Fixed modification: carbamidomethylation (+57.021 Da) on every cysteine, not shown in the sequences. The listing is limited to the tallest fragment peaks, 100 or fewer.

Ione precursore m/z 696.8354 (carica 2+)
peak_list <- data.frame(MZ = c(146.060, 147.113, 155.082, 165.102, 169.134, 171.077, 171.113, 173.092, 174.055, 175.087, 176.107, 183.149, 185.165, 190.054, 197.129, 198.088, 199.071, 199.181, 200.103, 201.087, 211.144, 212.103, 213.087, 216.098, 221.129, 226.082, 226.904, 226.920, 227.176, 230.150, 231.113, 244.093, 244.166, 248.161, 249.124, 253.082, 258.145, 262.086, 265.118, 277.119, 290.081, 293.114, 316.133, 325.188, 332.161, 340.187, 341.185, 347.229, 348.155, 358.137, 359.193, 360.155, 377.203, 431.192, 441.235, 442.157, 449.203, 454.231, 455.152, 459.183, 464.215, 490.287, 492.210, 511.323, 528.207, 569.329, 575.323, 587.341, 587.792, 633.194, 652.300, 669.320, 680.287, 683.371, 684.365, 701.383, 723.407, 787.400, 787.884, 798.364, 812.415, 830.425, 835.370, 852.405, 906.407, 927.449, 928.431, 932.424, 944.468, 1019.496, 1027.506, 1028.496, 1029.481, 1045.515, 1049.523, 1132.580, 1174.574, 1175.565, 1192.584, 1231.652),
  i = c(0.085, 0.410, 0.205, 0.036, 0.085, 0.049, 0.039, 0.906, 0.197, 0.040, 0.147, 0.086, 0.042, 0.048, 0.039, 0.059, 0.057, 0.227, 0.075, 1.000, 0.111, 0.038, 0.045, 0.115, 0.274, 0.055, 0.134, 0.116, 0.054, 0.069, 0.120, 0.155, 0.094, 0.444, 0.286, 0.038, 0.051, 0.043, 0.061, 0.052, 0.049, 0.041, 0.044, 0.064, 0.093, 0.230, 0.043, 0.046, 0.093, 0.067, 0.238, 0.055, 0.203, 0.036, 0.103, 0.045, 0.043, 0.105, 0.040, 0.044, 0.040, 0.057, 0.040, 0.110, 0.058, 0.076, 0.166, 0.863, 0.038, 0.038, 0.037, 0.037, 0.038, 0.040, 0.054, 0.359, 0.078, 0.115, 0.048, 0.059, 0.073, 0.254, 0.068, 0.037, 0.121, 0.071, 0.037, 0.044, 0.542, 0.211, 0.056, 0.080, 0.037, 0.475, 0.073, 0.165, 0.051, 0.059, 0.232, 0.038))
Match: AEFTNENPLETK
Match confidence: firm, 99%
Lower-ranked matches: nothing close
Mods: none; Calculated monoisotopic mass: 1391.6569 Da; Matched intensity: 68%; Precursor neutral mass: 1391.656 Da; Residues whose order the peaks leave open: A1-E2
Explained peaks: 147.113: y1, 173.092: a2, 183.149: internal-PL-CO, 198.088: internal-TN-H2O, 201.087: b2, 211.144: internal-PL, 212.103: internal-NP, 216.098: internal-TN, 221.129: internal-FT-CO, 226.082: internal-NE-H2O, 230.150: y2-H2O, 231.113: internal-FT-H2O, 244.093: internal-NE, 248.161: y2, 249.124: internal-FT, 277.119: internal-EF, 325.188: internal-NPL, 340.187: internal-PLE, 348.155: b3, 358.137: internal-NEN, 359.193: y3-H2O, 377.203: y3, 431.192: b4-H2O, 441.235: internal-PLET, 449.203: b4, 454.231: internal-ENPL, 459.183: internal-TNEN, 490.287: y4, 492.210: internal-EFTN, 569.329: y5-H2O, 587.341: y5, 587.792: y10-H2O++, 683.371: y6-H2O, 701.383: y6, 812.415: y7-H2O, 830.425: y7, 927.449: y8-NH3, 944.468: y8, 1027.506: y9-H2O, 1028.496: y9-NH3, 1045.515: y9, 1174.574: y10-H2O, 1175.565: y10-NH3, 1192.584: y10

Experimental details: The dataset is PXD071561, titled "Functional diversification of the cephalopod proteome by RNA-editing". Species of origin: Doryteuthis pealeii. Peptides were produced with trypsin as the protease. Setup: Orbitrap Exploris 480, HCD.